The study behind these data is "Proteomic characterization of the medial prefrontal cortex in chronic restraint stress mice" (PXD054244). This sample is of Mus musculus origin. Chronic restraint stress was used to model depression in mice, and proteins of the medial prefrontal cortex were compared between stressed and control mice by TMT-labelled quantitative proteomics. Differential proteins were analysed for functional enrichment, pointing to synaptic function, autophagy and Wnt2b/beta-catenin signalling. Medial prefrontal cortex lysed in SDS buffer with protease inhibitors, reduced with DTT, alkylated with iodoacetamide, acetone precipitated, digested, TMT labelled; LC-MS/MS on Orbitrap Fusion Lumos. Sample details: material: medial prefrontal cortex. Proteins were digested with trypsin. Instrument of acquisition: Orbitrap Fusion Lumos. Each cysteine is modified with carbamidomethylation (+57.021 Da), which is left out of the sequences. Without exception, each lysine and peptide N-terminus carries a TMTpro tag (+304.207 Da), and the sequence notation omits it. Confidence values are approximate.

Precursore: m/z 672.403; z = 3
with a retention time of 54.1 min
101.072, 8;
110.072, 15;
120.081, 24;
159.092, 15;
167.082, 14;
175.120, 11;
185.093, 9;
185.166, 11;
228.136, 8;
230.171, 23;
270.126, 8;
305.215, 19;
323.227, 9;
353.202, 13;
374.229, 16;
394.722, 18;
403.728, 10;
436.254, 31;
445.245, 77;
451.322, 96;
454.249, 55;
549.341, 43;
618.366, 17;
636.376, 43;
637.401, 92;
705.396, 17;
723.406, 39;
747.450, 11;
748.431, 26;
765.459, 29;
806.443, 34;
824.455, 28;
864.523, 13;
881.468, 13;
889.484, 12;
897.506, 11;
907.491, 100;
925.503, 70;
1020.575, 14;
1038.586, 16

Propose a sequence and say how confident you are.
MLSSTTILVQWK
How sure: almost certain

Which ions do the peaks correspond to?
m/z 451.322: y1
m/z 637.401: y2
m/z 765.459: y3
m/z 864.523: y4
m/z 436.254: b1
m/z 549.341: b2
m/z 636.376: b3
m/z 723.406: b4
m/z 824.455: b5
m/z 925.503: b6
m/z 1038.586: b7
m/z 747.450: y3-H2O
m/z 748.431: y3-NH3
m/z 618.366: b3-H2O
m/z 705.396: b4-H2O
m/z 806.443: b5-H2O
m/z 907.491: b6-H2O
m/z 1020.575: b7-H2O
m/z 897.506: a6
m/z 228.136: int VQ
m/z 101.072: imm. Q
m/z 159.092: imm. W
m/z 305.215: intact tag